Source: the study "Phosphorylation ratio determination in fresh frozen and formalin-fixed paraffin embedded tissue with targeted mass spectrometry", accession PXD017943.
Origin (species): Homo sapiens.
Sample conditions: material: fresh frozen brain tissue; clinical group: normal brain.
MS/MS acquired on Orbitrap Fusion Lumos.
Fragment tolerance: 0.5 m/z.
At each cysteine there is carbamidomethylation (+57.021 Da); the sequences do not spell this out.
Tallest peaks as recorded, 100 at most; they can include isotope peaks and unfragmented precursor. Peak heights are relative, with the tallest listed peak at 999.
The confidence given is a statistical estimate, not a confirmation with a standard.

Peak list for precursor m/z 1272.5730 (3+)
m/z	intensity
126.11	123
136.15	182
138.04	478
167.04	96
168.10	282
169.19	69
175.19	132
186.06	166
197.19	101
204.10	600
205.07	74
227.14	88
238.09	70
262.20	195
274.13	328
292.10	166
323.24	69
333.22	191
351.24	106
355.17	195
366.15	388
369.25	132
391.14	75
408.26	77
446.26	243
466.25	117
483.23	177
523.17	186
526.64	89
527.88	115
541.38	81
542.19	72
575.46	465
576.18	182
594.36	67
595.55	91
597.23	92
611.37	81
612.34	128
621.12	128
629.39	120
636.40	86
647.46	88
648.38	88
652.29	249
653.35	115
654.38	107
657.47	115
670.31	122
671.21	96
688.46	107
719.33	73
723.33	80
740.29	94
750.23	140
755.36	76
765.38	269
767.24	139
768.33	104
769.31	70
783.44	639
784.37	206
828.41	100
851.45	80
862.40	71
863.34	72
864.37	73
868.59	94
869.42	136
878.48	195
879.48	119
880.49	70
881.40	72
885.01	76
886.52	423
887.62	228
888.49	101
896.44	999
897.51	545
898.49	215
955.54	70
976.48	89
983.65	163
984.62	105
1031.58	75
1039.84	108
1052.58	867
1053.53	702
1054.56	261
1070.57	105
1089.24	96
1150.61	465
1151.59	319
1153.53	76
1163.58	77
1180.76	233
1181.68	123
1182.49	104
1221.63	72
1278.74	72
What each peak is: 136.15 = immonium Y | 175.19 = y1 | 262.20 = y2 | 333.22 = y3 | 369.25 = b4-H3PO4 | 446.26 = y4 | 575.46 = y5 | 670.31 = b7-H3PO4 | 688.46 = y6 | 740.29 = a7 | 750.23 = b7-H2O | 783.44 = b8-H3PO4 | 784.37 = b8-H3PO4 13C | 862.40 = y18-H3PO4²⁺ | 863.34 = b8-H2O | 864.37 = b8-NH3 | 881.40 = b8 | 886.52 = y8 | 887.62 = y8 13C | 896.44 = b9-H3PO4 | 897.51 = b9-H3PO4 13C | 955.54 = y9-H3PO4 | 976.48 = b9-H2O | 1039.84 = y21-H3PO4²⁺ or y20²⁺ | 1052.58 = y10-H3PO4 | 1053.53 = y9 | 1054.56 = y9 13C | 1150.61 = y10 | 1151.59 = y10 13C | 1163.58 = b12-H3PO4 | 1180.76 = y12-H3PO4 | 1181.68 = y12-H3PO4 13C | 1221.63 = y11 | 1278.74 = y12
First choice: EGS[Phospho]LGDELLPLGYSEPEQQEGASAGAPS[Phospho]PTLELASR, strong
Chemical formula: C156H249N41O66P2
Intensity explained: 50%
Backbone bonds with an ion: 12 of 35
Taxon: Homo sapiens
Neutral mass: 3814.697 Da
Residues the ladder does not order: E1-L8, L9-A24, P29-T30